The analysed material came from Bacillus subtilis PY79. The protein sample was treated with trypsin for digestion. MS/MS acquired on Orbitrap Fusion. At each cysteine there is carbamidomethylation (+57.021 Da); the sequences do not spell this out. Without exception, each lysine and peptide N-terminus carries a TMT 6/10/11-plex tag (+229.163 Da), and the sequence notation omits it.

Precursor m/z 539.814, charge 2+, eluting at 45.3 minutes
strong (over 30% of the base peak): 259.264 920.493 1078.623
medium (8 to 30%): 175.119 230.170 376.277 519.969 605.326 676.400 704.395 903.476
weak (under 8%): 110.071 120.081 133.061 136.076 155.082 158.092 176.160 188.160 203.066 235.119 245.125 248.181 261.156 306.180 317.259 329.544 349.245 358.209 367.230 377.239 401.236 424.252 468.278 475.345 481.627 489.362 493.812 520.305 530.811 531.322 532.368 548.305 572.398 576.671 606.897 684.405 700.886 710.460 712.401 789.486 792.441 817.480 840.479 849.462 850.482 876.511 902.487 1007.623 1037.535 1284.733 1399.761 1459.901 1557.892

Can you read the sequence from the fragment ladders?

Neutral precursor mass: 1077.613 Da, from m/z 539.814 at charge 2+.

y ions: C-terminus first, starting mass water plus a proton (19.018):
y1 175.119: +156.101 = R
y? 531.322: +356.203 = a stretch that the mass alone does not identify
y? 792.441: +261.119 = a gap (could be F + N, in either order)
Remaining mass between the last y ion and MH+: 286.18 = G with the terminal +229.16

Here is the b series, read from the N-terminus and starting from a proton (1.007):
b? 401.236: +400.229 = a gap (could be G + N, after taking off the terminal +229.16, in either order)
b? 548.305: +147.069 = F
b? 605.326: +57.021 = G
b? 704.395: +99.069 = V
b? 817.480: +113.085 = L/I
The gap from the last b ion to the whole peptide (MH+, less water) is 243.13, which corresponds to a gap (could be R + S, in either order)

The complement of y 792.441 lies 114.05 from b 401.236: possibly N, or G + G
The complement of y 175.119 lies 87.03 from b 817.480: S

Putting the steps together: G<114.05>FGVLSR. This is not a full sequence. Each L may be isoleucine.

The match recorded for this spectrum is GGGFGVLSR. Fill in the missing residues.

114.05: GG, 114.043 by calculation
The whole peptide comes to 1077.613 Da, against 1077.613 measured.

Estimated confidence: confident
Fragment annotation: 120.081 -> imm. F, 158.092 -> y1-NH3, 175.119 -> y1, 230.170 -> intact tag, 245.125 -> y2-NH3, 358.209 -> y3-NH3, 401.236 -> b3, 530.811 -> p-H2O++, 531.322 -> y5, 548.305 -> b4, 605.326 -> b5, 676.400 -> a6, 704.395 -> b6, 789.486 -> a7, 792.441 -> y8, 817.480 -> b7, 1078.623 -> p